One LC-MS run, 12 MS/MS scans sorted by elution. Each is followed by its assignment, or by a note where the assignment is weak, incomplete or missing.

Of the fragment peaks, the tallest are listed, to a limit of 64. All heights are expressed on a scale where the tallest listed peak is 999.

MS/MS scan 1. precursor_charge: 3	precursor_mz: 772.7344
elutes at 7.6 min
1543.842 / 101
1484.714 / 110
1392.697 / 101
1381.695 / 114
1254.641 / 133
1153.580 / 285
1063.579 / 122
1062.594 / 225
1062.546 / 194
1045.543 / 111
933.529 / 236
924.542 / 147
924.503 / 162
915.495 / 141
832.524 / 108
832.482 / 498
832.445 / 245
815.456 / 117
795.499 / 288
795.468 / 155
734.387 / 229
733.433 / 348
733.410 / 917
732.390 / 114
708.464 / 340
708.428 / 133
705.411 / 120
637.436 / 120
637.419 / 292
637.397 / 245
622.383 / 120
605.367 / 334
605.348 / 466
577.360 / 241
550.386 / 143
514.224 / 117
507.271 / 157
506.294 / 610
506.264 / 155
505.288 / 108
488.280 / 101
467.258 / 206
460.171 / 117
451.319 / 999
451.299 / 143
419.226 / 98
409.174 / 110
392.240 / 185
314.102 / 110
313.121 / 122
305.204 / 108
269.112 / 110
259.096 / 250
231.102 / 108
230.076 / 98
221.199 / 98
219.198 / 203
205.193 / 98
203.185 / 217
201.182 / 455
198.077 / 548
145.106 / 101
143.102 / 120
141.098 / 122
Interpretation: [+304.2054]-SNVQVTETNN[+0.9840]ESASVK[+304.2054]
Match confidence: 50%
Lower-ranked matches: [+304.2054]-SNVQVTETN[+0.9840]NESASVK[+304.2054], probability 45%
Observed mass: 2315.181 Da
Peak labels under the best match: y1 (451.319), y2 (550.386), y3 (637.419), y4 (708.464), y5 (795.499), y6 (924.542), y8 (1153.580), y9 (1254.641), y11 (1484.714), b1 (392.240), b2 (506.294), b3 (605.348), b4 (733.410), b5 (832.482), b6 (933.529), b7 (1062.594), b10 (1392.697), b2-H2O (488.280), b5-NH3 (815.456), b7-NH3 (1045.543), a3 (577.360), internal-NN[+0.9840] (230.076)

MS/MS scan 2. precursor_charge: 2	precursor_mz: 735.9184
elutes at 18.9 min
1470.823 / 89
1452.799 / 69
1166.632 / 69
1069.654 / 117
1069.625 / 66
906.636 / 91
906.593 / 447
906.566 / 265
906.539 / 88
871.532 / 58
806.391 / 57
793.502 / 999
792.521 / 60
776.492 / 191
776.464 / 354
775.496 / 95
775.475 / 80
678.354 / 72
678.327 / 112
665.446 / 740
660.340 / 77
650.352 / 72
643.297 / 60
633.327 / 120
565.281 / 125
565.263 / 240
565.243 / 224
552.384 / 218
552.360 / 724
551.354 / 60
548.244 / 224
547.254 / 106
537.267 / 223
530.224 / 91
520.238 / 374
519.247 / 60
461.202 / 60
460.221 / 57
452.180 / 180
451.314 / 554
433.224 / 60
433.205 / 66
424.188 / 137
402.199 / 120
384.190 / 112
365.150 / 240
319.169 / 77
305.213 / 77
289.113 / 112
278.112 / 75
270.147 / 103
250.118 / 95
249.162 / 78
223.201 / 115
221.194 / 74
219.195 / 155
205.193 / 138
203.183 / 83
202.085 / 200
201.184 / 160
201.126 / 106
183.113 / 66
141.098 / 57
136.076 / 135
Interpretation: LSSNYIQLTK[+304.2054]
Match confidence: 99%
PTMs: an iTRAQ 8-plex tag on K10
Observed mass: 1469.822 Da
Peak labels: y1 (451.314), y2 (552.360), y3 (665.446), y4 (793.502), y5 (906.593), y6 (1069.654), b2 (201.126), b4 (402.199), b5 (565.263), b6 (678.354), b7 (806.391), y4-H2O (775.496), y4-NH3 (776.492), b2-H2O (183.113), b3-H2O (270.147), b4-H2O (384.190), b5-H2O (547.254), b5-NH3 (548.244), b6-H2O (660.340), a5 (537.267), a6 (650.352), internal-NY-CO (250.118), internal-NY (278.112), internal-SSN (289.113), internal-SSNY (452.180), Y immonium (136.076), cleaved tag (305.213)

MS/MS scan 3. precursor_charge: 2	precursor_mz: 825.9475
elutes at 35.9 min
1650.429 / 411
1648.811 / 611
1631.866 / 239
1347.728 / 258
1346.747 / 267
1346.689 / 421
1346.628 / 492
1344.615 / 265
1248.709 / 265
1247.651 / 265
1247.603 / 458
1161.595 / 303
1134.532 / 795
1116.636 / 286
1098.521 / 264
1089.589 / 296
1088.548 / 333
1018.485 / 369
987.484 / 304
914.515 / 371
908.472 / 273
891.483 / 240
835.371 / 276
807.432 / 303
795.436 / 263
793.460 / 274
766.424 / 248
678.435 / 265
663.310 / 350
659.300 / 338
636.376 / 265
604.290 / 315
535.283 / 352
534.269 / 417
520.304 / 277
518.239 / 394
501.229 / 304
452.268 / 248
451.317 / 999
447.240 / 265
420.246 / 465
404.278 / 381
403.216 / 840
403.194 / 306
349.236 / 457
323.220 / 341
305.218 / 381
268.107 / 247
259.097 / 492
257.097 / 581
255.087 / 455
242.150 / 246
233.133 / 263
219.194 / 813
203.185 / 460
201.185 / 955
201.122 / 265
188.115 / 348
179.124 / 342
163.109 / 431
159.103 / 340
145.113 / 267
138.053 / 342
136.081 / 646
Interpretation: no reliable match
Observed mass: 1649.880 Da

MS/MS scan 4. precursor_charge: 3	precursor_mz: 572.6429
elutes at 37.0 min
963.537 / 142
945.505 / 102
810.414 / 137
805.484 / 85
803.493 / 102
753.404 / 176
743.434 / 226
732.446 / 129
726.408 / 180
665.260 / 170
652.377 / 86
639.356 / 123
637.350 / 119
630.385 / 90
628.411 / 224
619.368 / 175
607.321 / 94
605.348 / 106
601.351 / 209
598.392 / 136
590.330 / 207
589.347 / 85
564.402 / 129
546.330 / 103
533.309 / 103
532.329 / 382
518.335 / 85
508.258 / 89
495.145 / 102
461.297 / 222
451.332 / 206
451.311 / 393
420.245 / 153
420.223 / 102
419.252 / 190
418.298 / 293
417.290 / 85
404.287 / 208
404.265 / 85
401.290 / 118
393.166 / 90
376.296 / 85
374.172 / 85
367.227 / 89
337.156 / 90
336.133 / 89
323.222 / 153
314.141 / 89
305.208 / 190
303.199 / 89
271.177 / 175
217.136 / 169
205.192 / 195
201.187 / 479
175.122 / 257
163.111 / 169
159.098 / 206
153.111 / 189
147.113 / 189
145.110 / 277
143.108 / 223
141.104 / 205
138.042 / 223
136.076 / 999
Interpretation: [+304.2054]-LN[+0.9840]GYGYDNLILR
Match confidence: 60%
Lower-ranked matches: [+304.2054]-LNGYGYDNLILR selected as M+1, probability 10%; other, probability 30%
Observed mass: 1714.907 Da
Peak labels under the best match: y1 (175.122), y3 (401.290), y5 (628.411), y6 (743.434), y8 (963.537), b1 (418.298), b4 (753.404), b5 (810.414), y2-NH3 (271.177), y6-NH3 (726.408), y8-H2O (945.505), Y immonium (136.076)

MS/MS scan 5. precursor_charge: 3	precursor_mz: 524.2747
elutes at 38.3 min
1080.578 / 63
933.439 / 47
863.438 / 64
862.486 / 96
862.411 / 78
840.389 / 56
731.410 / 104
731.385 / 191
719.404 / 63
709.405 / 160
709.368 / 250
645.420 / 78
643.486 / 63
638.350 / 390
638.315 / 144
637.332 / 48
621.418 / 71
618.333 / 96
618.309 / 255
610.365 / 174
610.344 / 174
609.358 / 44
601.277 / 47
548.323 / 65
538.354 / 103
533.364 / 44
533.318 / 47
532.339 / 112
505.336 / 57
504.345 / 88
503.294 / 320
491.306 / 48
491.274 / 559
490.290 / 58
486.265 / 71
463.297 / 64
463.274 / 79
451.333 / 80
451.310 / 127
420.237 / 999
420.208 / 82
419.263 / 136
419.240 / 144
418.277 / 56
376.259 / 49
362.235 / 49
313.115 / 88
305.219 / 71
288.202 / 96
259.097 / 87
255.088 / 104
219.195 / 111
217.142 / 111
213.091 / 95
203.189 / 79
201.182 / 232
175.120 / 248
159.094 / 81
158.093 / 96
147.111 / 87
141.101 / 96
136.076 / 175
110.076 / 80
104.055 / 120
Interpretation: [+304.2054]-DAFAMIN[+0.9840]NTLR
Match confidence: 98%
PTMs: an iTRAQ 8-plex tag on the N-terminus and deamidation on N7
Observed mass: 1569.802 Da
Peak labels: y1 (175.120), y2 (288.202), y4 (503.294), y5 (618.309), y6 (731.410), b1 (420.237), b2 (491.274), b3 (638.350), y1-NH3 (158.093), y4-NH3 (486.265), a2 (463.274), a3 (610.344), M immonium (104.055)

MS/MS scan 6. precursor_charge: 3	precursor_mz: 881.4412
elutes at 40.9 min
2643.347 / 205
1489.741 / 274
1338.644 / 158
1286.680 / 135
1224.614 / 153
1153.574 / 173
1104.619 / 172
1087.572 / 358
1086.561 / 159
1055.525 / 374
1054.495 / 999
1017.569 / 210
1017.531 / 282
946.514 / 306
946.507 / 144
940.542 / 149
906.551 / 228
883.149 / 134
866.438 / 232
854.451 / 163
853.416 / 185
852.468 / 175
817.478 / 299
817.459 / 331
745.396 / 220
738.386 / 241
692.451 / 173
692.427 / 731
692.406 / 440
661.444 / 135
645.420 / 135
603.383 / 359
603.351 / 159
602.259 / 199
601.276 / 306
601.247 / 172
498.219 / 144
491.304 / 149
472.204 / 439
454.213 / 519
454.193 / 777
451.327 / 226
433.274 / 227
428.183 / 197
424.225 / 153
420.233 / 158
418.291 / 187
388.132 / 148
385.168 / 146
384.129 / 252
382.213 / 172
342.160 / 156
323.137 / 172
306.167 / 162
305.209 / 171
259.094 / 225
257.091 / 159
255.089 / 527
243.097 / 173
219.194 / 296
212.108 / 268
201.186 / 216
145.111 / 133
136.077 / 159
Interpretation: [+304.2054]-QGLVDEASVTNAVSNN[+0.9840]FATLMR
Match confidence: 50%
Lower-ranked matches: [+304.2054]-QGLVDEASVTNAVSN[+0.9840]NFATLMR, probability 10%; other, probability 40%
Observed mass: 2641.302 Da
Peak labels under the best match: y6 (738.386), y7 (853.416), y9 (1054.495), y10 (1153.574), y11 (1224.614), y12 (1338.644), b1 (433.274), b3 (603.383), b5 (817.478), b6 (946.514), b7 (1017.569), b8-H2O (1086.561), b8-NH3 (1087.572), b10-H2O (1286.680)

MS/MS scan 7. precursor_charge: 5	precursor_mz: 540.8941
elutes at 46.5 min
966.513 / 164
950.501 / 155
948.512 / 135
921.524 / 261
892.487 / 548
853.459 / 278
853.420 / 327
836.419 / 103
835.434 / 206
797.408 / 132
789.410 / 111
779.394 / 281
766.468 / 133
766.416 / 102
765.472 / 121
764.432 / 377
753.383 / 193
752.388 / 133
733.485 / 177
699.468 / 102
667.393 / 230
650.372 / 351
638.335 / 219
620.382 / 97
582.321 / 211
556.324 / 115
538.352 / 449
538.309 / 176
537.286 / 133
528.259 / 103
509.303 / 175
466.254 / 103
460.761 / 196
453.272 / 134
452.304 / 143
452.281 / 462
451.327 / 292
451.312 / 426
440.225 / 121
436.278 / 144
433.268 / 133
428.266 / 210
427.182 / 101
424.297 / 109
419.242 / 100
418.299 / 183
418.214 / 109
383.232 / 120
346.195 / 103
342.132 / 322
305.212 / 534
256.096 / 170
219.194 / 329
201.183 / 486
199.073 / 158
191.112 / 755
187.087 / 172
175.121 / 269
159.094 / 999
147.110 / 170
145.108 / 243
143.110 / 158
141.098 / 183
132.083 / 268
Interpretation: [+304.2054]-FGENTIIANIDTGVWPESK[+304.2054] selected as M+1
Match confidence: 90%
Lower-ranked matches: [+304.2054]-FGENTIIAN[+0.9840]IDTGVWPESK[+304.2054], probability 5%
PTMs: an iTRAQ 8-plex tag on the N-terminus and an iTRAQ 8-plex tag on K19
Observed mass: 2699.434 Da (M+1 peak)
Peak labels under the best match: y1 (451.312), y2 (538.352), y3 (667.393), y4 (764.432), b1 (452.281), b2 (509.303), b3 (638.335), b4 (752.388), b5 (853.420), b6 (966.513), y3-NH3 (650.372), y11-H2O++ (766.416), b5-H2O (835.434), b5-NH3 (836.419), b6-H2O (948.512), parent-NH3^5 (537.286), internal-GVWP (440.225), W immonium (159.094), cleaved tag (305.212)

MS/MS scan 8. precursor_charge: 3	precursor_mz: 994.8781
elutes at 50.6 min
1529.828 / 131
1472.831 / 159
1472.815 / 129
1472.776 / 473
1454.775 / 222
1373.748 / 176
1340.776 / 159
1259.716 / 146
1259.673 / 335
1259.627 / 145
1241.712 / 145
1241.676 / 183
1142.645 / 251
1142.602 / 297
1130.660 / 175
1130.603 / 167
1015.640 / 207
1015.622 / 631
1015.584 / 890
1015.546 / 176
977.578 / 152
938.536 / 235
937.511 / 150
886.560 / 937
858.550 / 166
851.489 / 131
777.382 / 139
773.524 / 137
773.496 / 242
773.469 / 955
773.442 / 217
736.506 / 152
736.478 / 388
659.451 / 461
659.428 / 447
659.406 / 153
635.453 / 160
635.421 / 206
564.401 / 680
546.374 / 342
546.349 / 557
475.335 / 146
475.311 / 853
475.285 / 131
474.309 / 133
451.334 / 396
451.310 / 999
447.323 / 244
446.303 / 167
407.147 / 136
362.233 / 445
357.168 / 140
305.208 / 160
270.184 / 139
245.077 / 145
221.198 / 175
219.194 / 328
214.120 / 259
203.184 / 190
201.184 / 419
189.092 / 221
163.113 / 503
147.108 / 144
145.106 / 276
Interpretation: [+304.2054]-GIALNLEN[+0.9840]ENVGIVVFGSDTAIK[+304.2054]
Match confidence: 90%
PTMs: an iTRAQ 8-plex tag on the N-terminus, deamidation on N8 and an iTRAQ 8-plex tag on K23
Observed mass: 2981.612 Da
Peak labels: y1 (451.310), y2 (564.401), y4 (736.478), y6 (938.536), y8 (1142.645), y9 (1241.712), y10 (1340.776), b1 (362.233), b2 (475.311), b3 (546.349), b4 (659.428), b5 (773.469), b6 (886.560), b7 (1015.622), b9 (1259.673), b10 (1373.748), b11 (1472.776), b12 (1529.828), b9-H2O (1241.676), b11-H2O (1454.775), a2 (447.323), internal-EN[+0.9840] (245.077)

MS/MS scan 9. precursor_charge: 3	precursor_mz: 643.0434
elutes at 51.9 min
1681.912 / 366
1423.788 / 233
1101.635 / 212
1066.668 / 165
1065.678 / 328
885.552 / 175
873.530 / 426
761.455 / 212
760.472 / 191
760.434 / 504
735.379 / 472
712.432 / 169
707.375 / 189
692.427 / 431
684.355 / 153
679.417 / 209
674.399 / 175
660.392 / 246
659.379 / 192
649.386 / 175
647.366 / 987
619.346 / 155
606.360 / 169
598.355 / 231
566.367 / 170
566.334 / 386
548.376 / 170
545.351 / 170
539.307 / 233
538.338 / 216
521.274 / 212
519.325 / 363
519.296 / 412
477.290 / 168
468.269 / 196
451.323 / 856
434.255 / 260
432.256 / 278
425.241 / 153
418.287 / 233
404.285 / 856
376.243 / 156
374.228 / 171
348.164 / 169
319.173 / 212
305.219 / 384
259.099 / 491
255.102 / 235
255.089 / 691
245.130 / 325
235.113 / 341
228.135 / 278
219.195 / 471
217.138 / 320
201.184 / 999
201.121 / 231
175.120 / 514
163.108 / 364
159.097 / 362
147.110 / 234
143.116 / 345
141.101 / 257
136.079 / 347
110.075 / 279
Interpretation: [+304.2054]-VN[+0.9840]QLIIDFLDK[+304.2054]
Match confidence: 98%
PTMs: an iTRAQ 8-plex tag on the N-terminus, deamidation on N2 and an iTRAQ 8-plex tag on K11
Observed mass: 1926.108 Da
Peak labels: y1 (451.323), y2 (566.334), y3 (679.417), b1 (404.285), b3 (647.366), b4 (760.434), b5 (873.530), b7 (1101.635), y6-NH3++ (519.296)

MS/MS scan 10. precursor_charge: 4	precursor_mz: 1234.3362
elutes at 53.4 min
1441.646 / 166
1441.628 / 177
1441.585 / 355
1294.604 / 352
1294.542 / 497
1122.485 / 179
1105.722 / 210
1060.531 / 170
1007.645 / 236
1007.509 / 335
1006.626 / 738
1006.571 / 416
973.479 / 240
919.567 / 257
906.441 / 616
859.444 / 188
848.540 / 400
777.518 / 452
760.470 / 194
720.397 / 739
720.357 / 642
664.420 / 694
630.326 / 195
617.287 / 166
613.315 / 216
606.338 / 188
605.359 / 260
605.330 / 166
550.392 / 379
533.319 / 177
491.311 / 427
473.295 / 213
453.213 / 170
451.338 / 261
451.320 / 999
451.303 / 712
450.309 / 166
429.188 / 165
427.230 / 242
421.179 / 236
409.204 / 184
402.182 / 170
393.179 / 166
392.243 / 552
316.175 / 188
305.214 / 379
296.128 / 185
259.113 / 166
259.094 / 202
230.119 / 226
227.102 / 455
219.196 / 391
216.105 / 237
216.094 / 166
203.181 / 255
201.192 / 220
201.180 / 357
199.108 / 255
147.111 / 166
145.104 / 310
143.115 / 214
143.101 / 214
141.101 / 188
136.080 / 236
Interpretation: [+304.2054]-SVNN[+0.9840]GETDDGFYMEFGFPADHPVELNSPEISQVSAALNVK[+304.2054]
Match confidence: 85%
Lower-ranked matches: other, probability 15%
PTMs: an iTRAQ 8-plex tag on the N-terminus, deamidation on N4 and an iTRAQ 8-plex tag on K40
Observed mass: 4933.316 Da
Peak labels: y1 (451.320), y2 (550.392), y3 (664.420), y4 (777.518), y5 (848.540), y7 (1006.626), b1 (392.243), b2 (491.311), b3 (605.359), b4 (720.397), b6 (906.441), b7 (1007.509), b11 (1441.646), b2-H2O (473.295), cleaved tag (305.214)

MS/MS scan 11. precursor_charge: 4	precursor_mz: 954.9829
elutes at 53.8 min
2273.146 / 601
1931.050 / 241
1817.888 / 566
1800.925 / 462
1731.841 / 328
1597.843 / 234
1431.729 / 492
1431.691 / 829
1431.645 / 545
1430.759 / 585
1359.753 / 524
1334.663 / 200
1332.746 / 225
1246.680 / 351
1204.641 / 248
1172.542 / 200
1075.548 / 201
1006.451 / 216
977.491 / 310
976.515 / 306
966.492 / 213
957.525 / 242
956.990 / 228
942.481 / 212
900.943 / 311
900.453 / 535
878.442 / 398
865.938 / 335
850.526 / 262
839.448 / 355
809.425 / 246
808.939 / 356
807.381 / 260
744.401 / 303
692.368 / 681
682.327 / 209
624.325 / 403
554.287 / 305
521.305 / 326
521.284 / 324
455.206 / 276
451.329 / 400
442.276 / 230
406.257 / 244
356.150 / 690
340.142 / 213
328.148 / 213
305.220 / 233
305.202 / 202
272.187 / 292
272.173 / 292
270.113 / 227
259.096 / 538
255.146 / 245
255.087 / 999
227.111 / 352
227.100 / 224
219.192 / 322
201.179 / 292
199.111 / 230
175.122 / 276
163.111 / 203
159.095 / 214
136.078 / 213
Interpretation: [+304.2054]-TDSRPSIANLAGENSIIDNLPEEVVAN[+0.9840]SYGLPR
Match confidence: 95%
PTMs: an iTRAQ 8-plex tag on the N-terminus and deamidation on N27
Observed mass: 3815.902 Da
Peak labels: y1 (175.122), y2 (272.173), y4 (442.276), y6 (692.368), y8 (878.442), y9 (977.491), y12 (1334.663), y13 (1431.729), b1 (406.257), b2 (521.284), b9 (1246.680), b10 (1359.753), b12++ (744.401), b13++ (808.939), b14++ (865.938), b16 (1931.050), b19 (2273.146), y2-NH3 (255.146), b15-NH3 (1800.925), b15-H2O++ (900.453), b15-NH3++ (900.943), b16-H2O++ (956.990), Y immonium (136.078)

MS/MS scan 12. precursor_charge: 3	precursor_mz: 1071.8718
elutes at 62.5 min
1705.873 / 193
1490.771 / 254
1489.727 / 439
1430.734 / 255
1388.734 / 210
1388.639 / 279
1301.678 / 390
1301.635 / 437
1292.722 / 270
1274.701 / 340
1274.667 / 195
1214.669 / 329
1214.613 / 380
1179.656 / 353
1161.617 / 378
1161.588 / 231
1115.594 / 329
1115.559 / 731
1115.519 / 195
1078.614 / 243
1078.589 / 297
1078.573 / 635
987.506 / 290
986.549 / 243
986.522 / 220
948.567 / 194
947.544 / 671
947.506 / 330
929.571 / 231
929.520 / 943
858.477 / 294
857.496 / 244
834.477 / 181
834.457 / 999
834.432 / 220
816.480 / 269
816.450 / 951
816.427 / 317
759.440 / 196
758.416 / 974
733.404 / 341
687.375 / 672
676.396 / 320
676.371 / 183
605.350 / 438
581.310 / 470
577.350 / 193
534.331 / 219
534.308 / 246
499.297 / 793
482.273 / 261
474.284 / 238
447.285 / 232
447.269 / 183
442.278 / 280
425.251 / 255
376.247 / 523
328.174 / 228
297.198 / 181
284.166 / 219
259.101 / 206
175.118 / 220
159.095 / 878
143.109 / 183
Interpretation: [+304.2054]-AASAAGTIMTLSSWATSSVEEVASTGPGIR selected as M+1
Match confidence: 85%
Lower-ranked matches: [+304.2054]-ASAAAGTIMTLSSWATSSVEEVASTGPGIR selected as M+1, probability 15%
PTMs: an iTRAQ 8-plex tag on the N-terminus
Observed mass: 3212.594 Da (M+1 peak)
Peak labels under the best match: y1 (175.118), y4 (442.278), y5 (499.297), y7 (687.375), y8 (758.416), y9 (857.496), y10 (986.522), y11 (1115.559), y13 (1301.678), y15 (1489.727), b1 (376.247), b2 (447.285), b4 (605.350), b5 (676.396), b6 (733.404), b7 (834.457), b8 (947.544), b9 (1078.589), b10 (1179.656), b11 (1292.722), y4-NH3 (425.251), y5-NH3 (482.273), b7-H2O (816.450), b8-H2O (929.520), b10-H2O (1161.617), b11-H2O (1274.701), b15-H2O (1705.873), W immonium (159.095)

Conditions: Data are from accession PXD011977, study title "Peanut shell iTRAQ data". The sample derives from Arachis hypogaea. Conditions of this sample: run type: fraction series; material: shell; extract: high-pH reversed-phase peptide fraction; itraq channels: mixed treatment conditions. enzyme=trypsin. Data were collected on TripleTOF 5600.